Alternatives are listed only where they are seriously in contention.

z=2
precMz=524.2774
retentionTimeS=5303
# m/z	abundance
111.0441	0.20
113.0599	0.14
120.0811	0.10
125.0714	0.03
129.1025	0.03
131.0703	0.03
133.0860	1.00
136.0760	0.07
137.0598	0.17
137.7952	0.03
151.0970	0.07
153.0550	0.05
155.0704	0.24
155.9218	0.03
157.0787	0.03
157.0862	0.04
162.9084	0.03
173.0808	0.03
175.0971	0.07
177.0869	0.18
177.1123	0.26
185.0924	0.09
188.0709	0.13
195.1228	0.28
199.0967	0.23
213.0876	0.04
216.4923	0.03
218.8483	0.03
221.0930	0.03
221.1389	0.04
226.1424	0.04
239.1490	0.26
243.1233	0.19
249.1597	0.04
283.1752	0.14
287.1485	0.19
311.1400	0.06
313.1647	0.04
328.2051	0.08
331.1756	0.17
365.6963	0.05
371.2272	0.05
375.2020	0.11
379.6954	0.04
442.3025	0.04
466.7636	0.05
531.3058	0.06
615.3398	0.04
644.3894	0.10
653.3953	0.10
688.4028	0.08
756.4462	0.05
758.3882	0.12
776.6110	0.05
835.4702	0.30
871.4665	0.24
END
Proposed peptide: DPFERLISA [0.99]
PTMs: none
Molecular formula: C47H74N12O15
Explained intensity: 19%
Bonds covered: 5 of 8
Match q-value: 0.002
Organism: Homo sapiens
Measured neutral mass: 1046.540 Da
Matched peaks:
y7	835.4702
b7	871.4665
y2	177.0869
b6	758.3882
F immonium	120.0811
a2	185.0924
y6	688.4028
y8^2+	466.7636
b2	213.0876
b6^2+	379.6954

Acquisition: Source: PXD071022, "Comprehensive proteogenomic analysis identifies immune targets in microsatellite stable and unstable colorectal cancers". In terms of species, the sample is from Homo sapiens. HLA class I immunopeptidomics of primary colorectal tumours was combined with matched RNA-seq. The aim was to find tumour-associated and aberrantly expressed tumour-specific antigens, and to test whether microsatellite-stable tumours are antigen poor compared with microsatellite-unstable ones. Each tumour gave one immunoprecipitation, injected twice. Keep in mind that nobody digested this sample with a protease before measuring it. Instrument | Orbitrap Ascend.